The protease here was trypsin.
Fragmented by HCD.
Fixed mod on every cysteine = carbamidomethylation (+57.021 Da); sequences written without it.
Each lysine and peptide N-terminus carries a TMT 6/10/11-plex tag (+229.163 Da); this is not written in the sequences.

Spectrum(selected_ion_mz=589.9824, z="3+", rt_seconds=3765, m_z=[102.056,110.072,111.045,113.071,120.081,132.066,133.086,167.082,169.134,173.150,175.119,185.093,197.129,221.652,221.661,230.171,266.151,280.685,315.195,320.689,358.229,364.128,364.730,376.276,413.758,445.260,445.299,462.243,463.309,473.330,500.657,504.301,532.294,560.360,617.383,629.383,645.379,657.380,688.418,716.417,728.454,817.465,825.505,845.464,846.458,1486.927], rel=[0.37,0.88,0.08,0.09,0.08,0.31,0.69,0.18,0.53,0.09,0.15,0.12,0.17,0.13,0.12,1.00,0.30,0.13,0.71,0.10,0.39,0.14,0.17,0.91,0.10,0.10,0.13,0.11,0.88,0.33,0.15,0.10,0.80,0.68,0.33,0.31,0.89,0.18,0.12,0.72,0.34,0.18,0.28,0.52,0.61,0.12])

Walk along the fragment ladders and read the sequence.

For the precursor at m/z 589.9824 in charge state 3+, the neutral mass is 1766.925 Da.

Reading from the C-terminal end, the y series starts at water plus a proton (19.018):
y1 376.276: +357.258 = K(+229.16)
y2 463.309: +87.033 = S
y3 560.360: +97.051 = P
Gap from the last y ion to MH+: 1207.57 = a stretch of undetermined residues

b series, read from the N-terminus, beginning at a proton (1.007):
b1 358.229: +357.222 = Q with the terminal +229.16
b2 445.260: +87.031 = S
b3 532.294: +87.034 = S
b4 645.379: +113.085 = L/I
b5 716.417: +71.038 = A
b6 845.464: +129.047 = E

The complement of y 560.360 lies 363.12 from b 845.464: a stretch of undetermined residues

The steps fix QSSLAE[gap 363.12]PSK, where a mass stands for residues that they leave open. L = Leu or Ile.

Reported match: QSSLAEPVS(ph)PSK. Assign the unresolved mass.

- PVS(ph): calculated 363.120, observed 363.12
Calculated mass 1766.922 Da; observed 1766.925 Da.

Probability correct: 0.99
Assigned peaks:
mz,ion
376.276,y1 +K
463.309,y2 +S
560.360,y3 +P
280.685,y3 2+
462.243,y6 2+ +PVS(ph)
358.229,b1 +Q
445.260,b2 +S
532.294,b3 +S
645.379,b4 +L
716.417,b5 +A
845.464,b6 +E
445.299,y2-H2O
629.383,y4-H3PO4
315.195,y4-H3PO4 2+
728.454,y5-H3PO4
364.730,y5-H3PO4 2+
825.505,y6-H3PO4
504.301,a3
617.383,a4
688.418,a5
817.465,a6
167.082,int(PS-H2O)
169.134,int(PV-CO)
185.093,int(PS)
197.129,int(PV)
364.128,int(PVS(ph))
102.056,immonium E
230.171,intact tag